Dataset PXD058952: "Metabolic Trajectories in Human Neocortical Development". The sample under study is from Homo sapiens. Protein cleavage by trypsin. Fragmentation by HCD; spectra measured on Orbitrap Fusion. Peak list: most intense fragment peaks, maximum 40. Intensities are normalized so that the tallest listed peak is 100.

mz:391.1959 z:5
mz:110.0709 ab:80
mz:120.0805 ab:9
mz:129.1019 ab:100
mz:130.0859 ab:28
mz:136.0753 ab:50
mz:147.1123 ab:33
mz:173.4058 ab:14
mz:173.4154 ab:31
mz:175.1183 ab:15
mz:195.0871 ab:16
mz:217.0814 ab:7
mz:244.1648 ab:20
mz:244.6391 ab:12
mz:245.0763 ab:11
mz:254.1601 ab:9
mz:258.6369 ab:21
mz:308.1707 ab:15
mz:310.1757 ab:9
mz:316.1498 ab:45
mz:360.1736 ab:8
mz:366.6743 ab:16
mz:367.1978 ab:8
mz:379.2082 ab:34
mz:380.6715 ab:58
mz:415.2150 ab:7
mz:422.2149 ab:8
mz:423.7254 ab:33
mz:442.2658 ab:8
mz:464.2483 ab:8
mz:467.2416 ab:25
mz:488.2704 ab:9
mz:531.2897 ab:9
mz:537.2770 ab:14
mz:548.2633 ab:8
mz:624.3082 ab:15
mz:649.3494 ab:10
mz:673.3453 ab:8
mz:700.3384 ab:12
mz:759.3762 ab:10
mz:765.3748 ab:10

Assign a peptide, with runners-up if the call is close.
* HGLAHDEMKSPREPGYK (confidence 99%)

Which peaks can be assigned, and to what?
129.1019: y1-H2O, 110.0709: imm. H, 380.6715: b7 2+, 136.0753: imm. Y, 316.1498: b6 2+, 379.2082: b4, 423.7254: y7 2+, 147.1123: y1, 130.0859: y1-NH3, 467.2416: y8 2+, 258.6369: b5 2+, 195.0871: b2, 308.1707: b3, 537.2770: int(PREPG), 700.3384: int(PREPGY), 245.0763: int(DE), 254.1601: int(PR), 531.2897: y9 2+, 310.1757: y2, 464.2483: y4, 367.1978: y3, 548.2633: b15 3+, 415.2150: y7-NH3 2+, 217.0814: int(DE-CO)

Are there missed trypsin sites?
2: after K9 and R12.

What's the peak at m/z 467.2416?
Assignment for m/z 467.2416: y8 2+, i.e. the last 8 residues (SPREPGYK), charge 2+.